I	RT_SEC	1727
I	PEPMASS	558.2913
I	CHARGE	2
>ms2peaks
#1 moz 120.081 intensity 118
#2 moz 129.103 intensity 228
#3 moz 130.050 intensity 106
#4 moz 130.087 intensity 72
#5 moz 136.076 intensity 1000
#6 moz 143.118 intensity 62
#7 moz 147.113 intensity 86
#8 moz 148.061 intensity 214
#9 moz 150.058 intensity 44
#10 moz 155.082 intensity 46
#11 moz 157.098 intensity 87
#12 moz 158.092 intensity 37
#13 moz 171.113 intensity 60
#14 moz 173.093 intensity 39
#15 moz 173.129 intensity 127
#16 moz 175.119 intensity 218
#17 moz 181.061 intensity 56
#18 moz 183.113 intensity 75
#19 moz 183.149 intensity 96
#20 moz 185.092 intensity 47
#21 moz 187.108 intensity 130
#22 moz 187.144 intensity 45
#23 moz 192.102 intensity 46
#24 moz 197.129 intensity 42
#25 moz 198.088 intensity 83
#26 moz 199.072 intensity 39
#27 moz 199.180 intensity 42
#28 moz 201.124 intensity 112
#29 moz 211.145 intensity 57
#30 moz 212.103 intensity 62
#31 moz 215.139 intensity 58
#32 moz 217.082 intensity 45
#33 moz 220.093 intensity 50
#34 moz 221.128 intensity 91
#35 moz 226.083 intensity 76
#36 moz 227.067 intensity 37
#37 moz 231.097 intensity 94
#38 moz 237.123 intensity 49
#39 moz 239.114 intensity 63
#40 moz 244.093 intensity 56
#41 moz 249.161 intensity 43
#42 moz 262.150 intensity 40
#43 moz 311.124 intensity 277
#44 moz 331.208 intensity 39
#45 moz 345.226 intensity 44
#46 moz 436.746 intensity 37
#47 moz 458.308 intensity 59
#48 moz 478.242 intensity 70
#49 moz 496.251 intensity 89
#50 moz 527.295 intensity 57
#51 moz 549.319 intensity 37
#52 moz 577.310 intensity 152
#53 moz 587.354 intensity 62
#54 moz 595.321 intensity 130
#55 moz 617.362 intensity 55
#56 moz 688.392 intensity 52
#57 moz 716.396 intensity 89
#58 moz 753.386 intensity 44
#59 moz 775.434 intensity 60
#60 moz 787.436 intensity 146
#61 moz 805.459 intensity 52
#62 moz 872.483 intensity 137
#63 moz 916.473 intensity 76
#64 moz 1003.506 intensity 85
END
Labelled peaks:
ion	m/z
y1	175.119
y8	872.483
b2-H2O	226.083
y7	775.434
b2	244.093
y5	617.362
y6	688.392
b2-NH3	227.067
y1-NH3	158.092
y8++	436.746
Proposed peptide: QDPSASLLER 80%

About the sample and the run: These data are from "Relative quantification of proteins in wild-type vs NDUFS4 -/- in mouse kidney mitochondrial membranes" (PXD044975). The sample analysed here came from Mus musculus. Conditions of this sample: material: kidney mitochondrial membranes; genotype: wild type; health: healthy; time: age 4-5 weeks. The protease here was trypsin. Recorded with HCD fragmentation (instrument: Q Exactive HF).